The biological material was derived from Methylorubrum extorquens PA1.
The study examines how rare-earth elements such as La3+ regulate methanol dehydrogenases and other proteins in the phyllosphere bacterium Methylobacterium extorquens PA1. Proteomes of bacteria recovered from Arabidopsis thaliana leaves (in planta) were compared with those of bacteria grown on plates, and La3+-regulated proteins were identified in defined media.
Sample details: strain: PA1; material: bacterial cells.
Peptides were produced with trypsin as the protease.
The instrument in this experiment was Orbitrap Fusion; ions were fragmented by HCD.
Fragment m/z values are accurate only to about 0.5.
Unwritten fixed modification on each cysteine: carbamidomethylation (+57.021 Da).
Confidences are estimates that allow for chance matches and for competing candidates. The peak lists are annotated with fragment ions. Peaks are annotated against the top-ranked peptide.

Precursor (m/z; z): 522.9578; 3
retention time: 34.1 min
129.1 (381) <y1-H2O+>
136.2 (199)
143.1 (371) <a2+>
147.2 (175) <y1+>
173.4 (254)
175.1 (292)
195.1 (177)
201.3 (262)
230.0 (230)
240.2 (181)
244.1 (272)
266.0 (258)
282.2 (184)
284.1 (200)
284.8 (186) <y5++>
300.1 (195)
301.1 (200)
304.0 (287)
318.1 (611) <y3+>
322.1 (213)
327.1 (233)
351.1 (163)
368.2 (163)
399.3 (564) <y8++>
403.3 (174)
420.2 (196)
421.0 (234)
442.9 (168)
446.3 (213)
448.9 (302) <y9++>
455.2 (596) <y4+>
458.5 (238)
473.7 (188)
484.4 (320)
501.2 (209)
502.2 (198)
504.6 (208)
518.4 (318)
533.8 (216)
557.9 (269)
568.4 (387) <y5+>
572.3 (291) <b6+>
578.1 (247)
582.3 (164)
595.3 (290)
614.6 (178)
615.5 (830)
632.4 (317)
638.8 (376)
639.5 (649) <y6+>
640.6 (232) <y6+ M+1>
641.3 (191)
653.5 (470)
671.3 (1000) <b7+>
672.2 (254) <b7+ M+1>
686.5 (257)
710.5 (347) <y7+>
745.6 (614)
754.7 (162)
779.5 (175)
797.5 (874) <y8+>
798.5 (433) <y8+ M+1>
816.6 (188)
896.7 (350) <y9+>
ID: GLDKASVVSAAIHGNK (0.99)
Modifications: none
Calculated mass: 1565.8526 Da
Mass error: -0.6 ppm
Matched intensity: 41%
Protein match: DEAD-box ATP-dependent RNA helicase RhpA (Mchl_2794, B7KPP7)
Protein positions: 264-279
Species: Methylorubrum extorquens
Precursor neutral mass: 1565.852 Da
Residues whose order the peaks leave open: G1-S6, G14-N15